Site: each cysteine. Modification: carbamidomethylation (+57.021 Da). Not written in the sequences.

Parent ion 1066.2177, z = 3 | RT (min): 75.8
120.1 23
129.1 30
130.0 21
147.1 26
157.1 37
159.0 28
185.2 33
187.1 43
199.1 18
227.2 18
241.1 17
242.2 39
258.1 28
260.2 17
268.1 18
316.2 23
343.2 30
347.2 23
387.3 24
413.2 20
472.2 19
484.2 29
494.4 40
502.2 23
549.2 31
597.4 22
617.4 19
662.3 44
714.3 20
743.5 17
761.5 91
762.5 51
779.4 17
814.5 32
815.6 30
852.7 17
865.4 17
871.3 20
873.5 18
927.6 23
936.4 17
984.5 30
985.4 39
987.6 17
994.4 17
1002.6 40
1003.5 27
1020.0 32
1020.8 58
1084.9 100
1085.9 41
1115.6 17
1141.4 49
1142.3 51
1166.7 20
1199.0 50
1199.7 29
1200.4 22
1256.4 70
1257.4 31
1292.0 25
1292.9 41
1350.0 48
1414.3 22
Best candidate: LAGEEDADDIEANLLRPTGVDLQPGIFSIK
Reliability: 99%
Elemental formula: C140H226N36O49 | Theoretical neutral mass: 3195.6299 Da | Error: +0.4 ppm | Matched intensity: 48% | Bonds covered: 18 of 29 | Protein: C2 domain-containing protein (A0A913XSE5) | Species: Exaiptasia diaphana | Observed mass: 3195.631 Da
Peak labels:
| m/z | ion |
|---|---|
| 1084.9 | y20 2+ |
| 761.5 | y7 |
| 1256.4 | y23 2+ |
| 762.5 | y7 isotope |
| 1199.0 | y22 2+ |
| 1141.4 | y21 2+ |
| 494.4 | y4 |
| 1002.6 | y9 |
| 242.2 | b3 |
| 157.1 | a2 |
| 185.2 | b2 |
| 814.5 | y15 2+ |
| 1020.0 | y19 2+ |
| 984.5 | y18 2+ |
| 129.1 | y1-H2O |
| 1199.7 | y11-NH3 |
| 1003.5 | y9 isotope |
| 147.1 | y1 |
| 1292.0 | y24 2+ |
| 347.2 | y3 |
| 120.1 | immonium F |
| 927.6 | y17 2+ |
| 871.3 | y16 2+ |
| 260.2 | y2 |
| 743.5 | y7-H2O |

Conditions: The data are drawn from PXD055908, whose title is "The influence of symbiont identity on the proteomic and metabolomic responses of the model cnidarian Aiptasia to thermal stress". The sample was taken from Exaiptasia diaphana. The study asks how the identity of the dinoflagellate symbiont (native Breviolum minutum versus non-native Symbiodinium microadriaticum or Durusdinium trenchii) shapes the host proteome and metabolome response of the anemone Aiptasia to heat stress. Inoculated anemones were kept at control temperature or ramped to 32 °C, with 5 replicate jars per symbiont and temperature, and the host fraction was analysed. Experimental condition: material: host tissue fraction (symbionts removed). The protease here was trypsin. Spectra were recorded on Orbitrap Fusion Lumos using HCD fragmentation. MS2 resolution: low (0.5 m/z tolerance).